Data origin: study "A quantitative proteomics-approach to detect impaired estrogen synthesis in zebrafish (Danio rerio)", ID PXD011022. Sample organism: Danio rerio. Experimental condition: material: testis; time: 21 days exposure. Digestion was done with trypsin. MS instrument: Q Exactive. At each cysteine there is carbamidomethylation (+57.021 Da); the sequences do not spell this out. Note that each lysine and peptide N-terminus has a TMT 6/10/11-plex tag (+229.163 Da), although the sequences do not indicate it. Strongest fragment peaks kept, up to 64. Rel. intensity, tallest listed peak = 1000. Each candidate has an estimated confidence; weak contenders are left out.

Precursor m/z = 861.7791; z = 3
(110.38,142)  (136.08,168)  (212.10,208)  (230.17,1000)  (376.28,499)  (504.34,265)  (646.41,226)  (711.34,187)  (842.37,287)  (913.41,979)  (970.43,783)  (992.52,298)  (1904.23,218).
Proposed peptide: SFCSMAGPNLIAIGSSDAAQK
Assignment confidence: probable
Alternatives: none
PTMs: only the fixed ones; Chemical formula: C105[13C]8H185N27[15N]2O35S2; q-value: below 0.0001; Protein's organism: Danio rerio; Stretches of unproven order: S1-S4, P8-I13, G14-D17
Assignments: {"230.17": "tag ion", "913.41": "b6", "970.43": "b7", "376.28": "y1", "992.52": "y8", "842.37": "b5", "504.34": "y2", "646.41": "y4", "212.10": "PN internal", "711.34": "b4"}